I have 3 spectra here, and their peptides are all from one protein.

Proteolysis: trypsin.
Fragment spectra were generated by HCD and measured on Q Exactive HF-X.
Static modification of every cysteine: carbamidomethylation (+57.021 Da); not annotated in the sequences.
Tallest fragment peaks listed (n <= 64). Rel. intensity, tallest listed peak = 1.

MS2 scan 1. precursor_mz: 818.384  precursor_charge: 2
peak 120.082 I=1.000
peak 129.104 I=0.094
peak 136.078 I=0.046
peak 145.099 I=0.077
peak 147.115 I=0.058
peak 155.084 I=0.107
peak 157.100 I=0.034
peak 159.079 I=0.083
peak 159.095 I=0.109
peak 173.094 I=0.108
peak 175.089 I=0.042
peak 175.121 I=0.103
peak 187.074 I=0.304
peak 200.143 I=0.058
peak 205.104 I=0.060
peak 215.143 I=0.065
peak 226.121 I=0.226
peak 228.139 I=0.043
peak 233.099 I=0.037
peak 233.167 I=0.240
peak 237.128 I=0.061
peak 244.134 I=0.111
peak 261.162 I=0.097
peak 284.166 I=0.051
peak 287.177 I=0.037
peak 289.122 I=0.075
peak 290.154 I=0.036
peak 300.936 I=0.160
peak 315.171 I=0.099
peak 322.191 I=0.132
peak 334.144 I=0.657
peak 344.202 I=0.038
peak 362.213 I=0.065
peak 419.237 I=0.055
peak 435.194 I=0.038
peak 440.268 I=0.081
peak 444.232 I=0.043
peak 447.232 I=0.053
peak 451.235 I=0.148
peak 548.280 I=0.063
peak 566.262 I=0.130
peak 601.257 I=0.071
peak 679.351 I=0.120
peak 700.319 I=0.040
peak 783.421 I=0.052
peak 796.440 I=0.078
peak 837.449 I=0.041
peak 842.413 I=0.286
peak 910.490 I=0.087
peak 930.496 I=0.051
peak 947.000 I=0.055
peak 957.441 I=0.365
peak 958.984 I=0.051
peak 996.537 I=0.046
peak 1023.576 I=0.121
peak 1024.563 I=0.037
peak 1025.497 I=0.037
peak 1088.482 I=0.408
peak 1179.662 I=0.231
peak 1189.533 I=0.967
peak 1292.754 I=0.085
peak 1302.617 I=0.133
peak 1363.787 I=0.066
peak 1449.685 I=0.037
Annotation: y1 +R at 175.12, y2 +F at 322.19, y3 +E at 451.24, y4 +D at 566.26, y5 +L at 679.35, y6 +Y at 842.41, y7 +D at 957.44, y8 +M at 1088.48, y9 +T at 1189.53, y10 +I at 1302.62, y11 +F at 1449.69, b2 +GE at 187.07, b3 +F at 334.14, b4 +I at 447.23, b5 +T at 548.28, a2 at 159.08, a4 at 419.24, internal-TM-CO at 205.10, internal-IT at 215.14, internal-TM at 233.10, internal-FI-CO at 233.17, internal-FI at 261.16, internal-FIT-H2O at 344.20, internal-FIT at 362.21, immonium F at 120.08, immonium Y at 136.08
Best match: GEFITMDYLDEFR 99%
Probable second peptide in the scan: ATAAFVGDDELAIGVLNGAIDHGVK, charge 3, m/z 818.44; its peaks: y1 at 147.12, b2 at 173.09, b3 at 244.13, b4 at 315.17, y4 at 440.27, y8 at 796.44, y9 at 910.49, y10 at 1023.58, y12 at 1179.66, y13 at 1292.75, y14 at 1363.79

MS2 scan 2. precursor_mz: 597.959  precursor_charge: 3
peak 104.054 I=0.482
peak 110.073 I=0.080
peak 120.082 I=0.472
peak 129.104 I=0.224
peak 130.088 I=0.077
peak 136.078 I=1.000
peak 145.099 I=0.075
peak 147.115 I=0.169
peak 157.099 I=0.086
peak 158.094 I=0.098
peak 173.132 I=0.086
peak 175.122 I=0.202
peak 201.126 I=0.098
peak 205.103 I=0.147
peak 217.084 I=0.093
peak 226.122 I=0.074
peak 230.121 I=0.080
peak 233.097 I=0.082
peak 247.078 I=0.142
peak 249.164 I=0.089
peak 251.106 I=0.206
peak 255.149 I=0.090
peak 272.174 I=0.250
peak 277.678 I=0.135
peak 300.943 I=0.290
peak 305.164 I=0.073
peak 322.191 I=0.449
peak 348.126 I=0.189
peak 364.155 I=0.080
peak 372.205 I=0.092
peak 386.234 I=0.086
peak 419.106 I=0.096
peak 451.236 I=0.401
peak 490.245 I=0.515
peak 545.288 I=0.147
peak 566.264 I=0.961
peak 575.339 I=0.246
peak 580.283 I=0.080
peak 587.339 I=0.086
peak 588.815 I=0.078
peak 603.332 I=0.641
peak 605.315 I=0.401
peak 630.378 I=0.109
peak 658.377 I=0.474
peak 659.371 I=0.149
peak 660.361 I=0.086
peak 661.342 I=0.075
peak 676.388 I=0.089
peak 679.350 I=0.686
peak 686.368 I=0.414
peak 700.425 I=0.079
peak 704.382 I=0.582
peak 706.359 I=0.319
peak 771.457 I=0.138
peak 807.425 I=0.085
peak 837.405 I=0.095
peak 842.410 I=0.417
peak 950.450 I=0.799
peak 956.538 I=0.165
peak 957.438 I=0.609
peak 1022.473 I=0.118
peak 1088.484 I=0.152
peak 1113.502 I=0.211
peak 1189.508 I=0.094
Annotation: y1 +R at 175.12, y2 +F at 322.19, y3 +E at 451.24, y3++ at 226.12, y4 +D at 566.26, y5 +L at 679.35, y6 +Y at 842.41, y7 +D at 957.44, y8 +M at 1088.48, b4 at 490.25, b5 +I at 603.33, b6 +T at 704.38, b8 +MD at 950.45, b9 +Y at 1113.50, y1-NH3 at 158.09, y2-NH3 at 305.16, y5-H2O at 661.34, b6-H2O at 686.37, a5 at 575.34, a6 at 676.39, internal-TM-CO at 205.10, internal-TM at 233.10, internal-MD at 247.08, internal-TMD at 348.13, immonium M at 104.05, immonium F at 120.08, immonium Y at 136.08
Best match: RGEFITMDYLDEFR 99%
Probable second peptide in the scan: RFPGSIIANMTGFEPR, charge 3, m/z 598.32; its peaks: y2 at 272.17, b5 at 545.29, y5 at 605.32, b6 at 658.38, y6 at 706.36, b7 at 771.46, y7 at 837.41, b9 at 956.54

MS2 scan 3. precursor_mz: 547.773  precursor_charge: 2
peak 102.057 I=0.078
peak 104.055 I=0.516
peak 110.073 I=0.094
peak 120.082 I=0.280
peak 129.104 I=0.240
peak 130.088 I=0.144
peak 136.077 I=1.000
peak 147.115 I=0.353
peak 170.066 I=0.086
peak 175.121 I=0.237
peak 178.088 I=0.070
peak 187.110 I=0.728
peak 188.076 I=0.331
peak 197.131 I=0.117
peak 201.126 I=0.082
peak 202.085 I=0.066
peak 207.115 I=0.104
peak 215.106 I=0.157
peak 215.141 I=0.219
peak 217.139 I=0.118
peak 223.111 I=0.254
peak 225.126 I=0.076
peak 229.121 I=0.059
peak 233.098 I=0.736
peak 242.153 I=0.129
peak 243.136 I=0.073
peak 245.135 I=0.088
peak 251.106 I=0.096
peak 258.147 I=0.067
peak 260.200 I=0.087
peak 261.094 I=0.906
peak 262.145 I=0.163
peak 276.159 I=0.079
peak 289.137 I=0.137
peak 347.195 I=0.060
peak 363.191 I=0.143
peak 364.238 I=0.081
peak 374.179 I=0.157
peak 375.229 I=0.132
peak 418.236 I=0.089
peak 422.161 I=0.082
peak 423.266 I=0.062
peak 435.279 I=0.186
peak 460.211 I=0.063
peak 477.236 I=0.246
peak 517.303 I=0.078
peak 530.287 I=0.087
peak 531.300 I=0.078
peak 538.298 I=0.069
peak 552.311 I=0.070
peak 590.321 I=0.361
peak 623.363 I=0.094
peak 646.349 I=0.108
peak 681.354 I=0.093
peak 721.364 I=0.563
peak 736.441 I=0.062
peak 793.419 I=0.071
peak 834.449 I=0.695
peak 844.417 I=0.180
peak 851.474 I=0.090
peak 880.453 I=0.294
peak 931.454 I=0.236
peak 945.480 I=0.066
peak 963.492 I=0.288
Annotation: y1 +K at 147.12, y2 +E at 276.16, y3 +S at 363.19, y4 +N at 477.24, y5 +L at 590.32, y6 +M at 721.36, y7 +I at 834.45, y8 +E at 963.49, b2 +ME at 261.09, b3 +I at 374.18, y1-H2O at 129.10, y1-NH3 at 130.09, y2-H2O at 258.15, y4-NH3 at 460.21, y8-H2O at 945.48, a2 at 233.10, internal-NS at 202.09, internal-EI-CO at 215.14, internal-IM-CO at 217.14, internal-EI-H2O at 225.13, internal-EI at 243.14, internal-IM at 245.14, immonium E at 102.06, immonium M at 104.06
Best match: MEIMLNSEK 99%

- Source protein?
  Elongation factor 4 (lepA, A0AAW9K4C0, Carnobacterium maltaromaticum).

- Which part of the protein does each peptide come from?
  RGEFITMDYLDEFR (435-448), GEFITMDYLDEFR (436-448), MEIMLNSEK (493-501).

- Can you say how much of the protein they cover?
  23 of its 611 residues (4%).